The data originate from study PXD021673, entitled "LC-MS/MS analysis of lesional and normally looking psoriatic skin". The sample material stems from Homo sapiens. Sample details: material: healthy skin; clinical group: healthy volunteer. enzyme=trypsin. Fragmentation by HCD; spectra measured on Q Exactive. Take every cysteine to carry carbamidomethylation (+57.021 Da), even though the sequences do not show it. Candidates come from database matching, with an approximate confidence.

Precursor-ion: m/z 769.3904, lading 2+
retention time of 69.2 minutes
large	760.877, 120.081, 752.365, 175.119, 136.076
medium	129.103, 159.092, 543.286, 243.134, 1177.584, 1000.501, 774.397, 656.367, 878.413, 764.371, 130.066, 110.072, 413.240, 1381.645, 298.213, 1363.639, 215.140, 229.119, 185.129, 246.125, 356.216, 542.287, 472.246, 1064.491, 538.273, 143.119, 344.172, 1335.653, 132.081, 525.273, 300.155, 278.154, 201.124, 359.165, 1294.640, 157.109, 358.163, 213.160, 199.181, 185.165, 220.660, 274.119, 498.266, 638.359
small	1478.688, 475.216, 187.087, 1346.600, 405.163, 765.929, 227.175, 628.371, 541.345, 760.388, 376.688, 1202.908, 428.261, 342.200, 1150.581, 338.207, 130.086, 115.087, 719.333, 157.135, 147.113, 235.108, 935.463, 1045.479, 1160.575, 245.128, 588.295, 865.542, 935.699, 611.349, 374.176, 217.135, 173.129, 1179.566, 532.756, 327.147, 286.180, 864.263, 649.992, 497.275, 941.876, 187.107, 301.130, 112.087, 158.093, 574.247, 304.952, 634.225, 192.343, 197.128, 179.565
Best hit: RSFFPENWLWR
Probability: 0.99
Could also be: nothing close
Mass error: +2.4 ppm; Intensity explained: 38%; Bond coverage: 8 of 10; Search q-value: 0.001; Neutral mass: 1536.766 Da; Order taken from the database: P5-E6
Annotated peaks:
* 760.877 = precursor-NH3++
* 120.081 = imm F
* 175.119 = y1
* 159.092 = imm W
* 1177.584 = b9
* 1000.501 = y7
* 774.397 = y5
* 878.413 = b7
* 764.371 = b6
* 1381.645 = y10
* 1363.639 = b10
* 1064.491 = b8
* 538.273 = b4
* 344.172 = y2-NH3
* 1335.653 = a10
* 1294.640 = y9
* 157.109 = y1-H2O
* 760.388 = precursor-H2O++
* 1160.575 = b9-NH3
* 374.176 = b3-NH3
* 532.756 = b8++
* 112.087 = imm R-NH3
* 158.093 = y1-NH3